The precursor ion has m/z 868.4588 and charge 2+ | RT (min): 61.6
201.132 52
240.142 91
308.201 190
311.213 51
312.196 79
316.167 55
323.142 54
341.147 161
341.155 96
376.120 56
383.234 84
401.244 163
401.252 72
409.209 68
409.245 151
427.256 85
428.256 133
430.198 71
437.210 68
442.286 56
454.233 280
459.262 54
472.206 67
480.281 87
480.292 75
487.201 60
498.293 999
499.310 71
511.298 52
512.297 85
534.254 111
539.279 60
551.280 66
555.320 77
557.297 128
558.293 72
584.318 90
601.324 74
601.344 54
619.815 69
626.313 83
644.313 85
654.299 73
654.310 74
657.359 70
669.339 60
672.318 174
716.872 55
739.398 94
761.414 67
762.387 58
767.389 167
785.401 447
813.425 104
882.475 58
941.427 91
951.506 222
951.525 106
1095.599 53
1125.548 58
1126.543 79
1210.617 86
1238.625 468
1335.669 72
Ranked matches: {"EVEKDAIPENLPPLTA": "90%"}
Intensity explained: 49%
Bonds covered: 6 of 15
Observed mass: 1734.903 Da
Peptide ends: one end was not made by the enzyme
Assigned peaks:
201.132 52 unassigned
240.142 91 unassigned
308.201 190 unassigned
311.213 51 unassigned
312.196 79 unassigned
316.167 55 unassigned
323.142 54 unassigned
341.147 161 int. PEN
341.155 96 unassigned
376.120 56 unassigned
383.234 84 y4-18
401.244 163 y4
401.252 72 unassigned
409.209 68 unassigned
409.245 151 int. PPLT
427.256 85 unassigned
428.256 133 unassigned
430.198 71 unassigned
437.210 68 unassigned
442.286 56 unassigned
454.233 280 unassigned
459.262 54 unassigned
472.206 67 unassigned
480.281 87 y5-18
480.292 75 unassigned
487.201 60 unassigned
498.293 999 y5
499.310 71 unassigned
511.298 52 unassigned
512.297 85 unassigned
534.254 111 unassigned
539.279 60 unassigned
551.280 66 int. PENLP
555.320 77 unassigned
557.297 128 unassigned
558.293 72 unassigned
584.318 90 unassigned
601.324 74 unassigned
601.344 54 unassigned
619.815 69 b11^2
626.313 83 unassigned
644.313 85 unassigned
654.299 73 unassigned
654.310 74 b6-18
657.359 70 unassigned
669.339 60 unassigned
672.318 174 b6
716.872 55 b13^2
739.398 94 unassigned
761.414 67 unassigned
762.387 58 unassigned
767.389 167 b7-18
785.401 447 b7
813.425 104 unassigned
882.475 58 unassigned
941.427 91 unassigned
951.506 222 y9
951.525 106 unassigned
1095.599 53 unassigned
1125.548 58 b10
1126.543 79 b10+i
1210.617 86 unassigned
1238.625 468 b11
1335.669 72 b12

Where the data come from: rAAV preparations enriched with Urtica dioica lectin at protein level, optionally Asp-N digested and glycopeptides re-enriched with UDA; LC-MS/MS on timsTOF fleX for glycopeptide identification. Enzyme used for proteolysis: Asp-N. The instrument used was timsTOF fleX MALDI-2.